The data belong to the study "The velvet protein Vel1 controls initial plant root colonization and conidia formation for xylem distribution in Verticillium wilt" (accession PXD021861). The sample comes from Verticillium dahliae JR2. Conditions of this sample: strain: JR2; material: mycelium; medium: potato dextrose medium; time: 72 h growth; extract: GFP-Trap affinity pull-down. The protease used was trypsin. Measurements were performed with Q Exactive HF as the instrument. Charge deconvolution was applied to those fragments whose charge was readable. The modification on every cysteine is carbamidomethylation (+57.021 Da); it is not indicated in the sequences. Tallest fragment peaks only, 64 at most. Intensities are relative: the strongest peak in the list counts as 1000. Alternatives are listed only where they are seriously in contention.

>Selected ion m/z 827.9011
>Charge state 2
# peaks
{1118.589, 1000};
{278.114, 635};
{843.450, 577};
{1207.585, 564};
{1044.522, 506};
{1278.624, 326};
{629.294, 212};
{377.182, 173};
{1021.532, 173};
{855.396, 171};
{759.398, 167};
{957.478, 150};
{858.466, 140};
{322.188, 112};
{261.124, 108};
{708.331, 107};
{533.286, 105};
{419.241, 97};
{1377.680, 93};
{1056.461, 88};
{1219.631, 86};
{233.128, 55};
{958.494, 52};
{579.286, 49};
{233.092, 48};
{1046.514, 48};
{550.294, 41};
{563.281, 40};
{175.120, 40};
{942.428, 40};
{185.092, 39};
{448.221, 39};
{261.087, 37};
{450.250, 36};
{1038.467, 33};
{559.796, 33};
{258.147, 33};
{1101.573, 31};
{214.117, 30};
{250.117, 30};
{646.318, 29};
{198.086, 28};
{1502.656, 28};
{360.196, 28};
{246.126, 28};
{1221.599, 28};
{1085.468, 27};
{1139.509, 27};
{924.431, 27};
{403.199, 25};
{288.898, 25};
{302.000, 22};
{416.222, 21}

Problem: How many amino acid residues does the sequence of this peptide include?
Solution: Peptide length = 14 residues.

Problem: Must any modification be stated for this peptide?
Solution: None.

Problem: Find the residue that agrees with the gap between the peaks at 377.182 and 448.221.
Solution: A gap of 71.039 fits alanine (A), residue mass 71.037.

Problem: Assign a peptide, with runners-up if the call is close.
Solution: YNVAYSNPNVNPFR - 0.99

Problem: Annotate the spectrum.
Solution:
  175.120 y1
  214.117 NV internal
  250.117 a2
  261.087 b2-NH3
  278.114 b2
  322.188 y2
  377.182 b3
  419.241 y3
  448.221 b4
  533.286 y4
  843.450 y7
  1044.522 y9
  1207.585 y10
  1278.624 y11
  1377.680 y12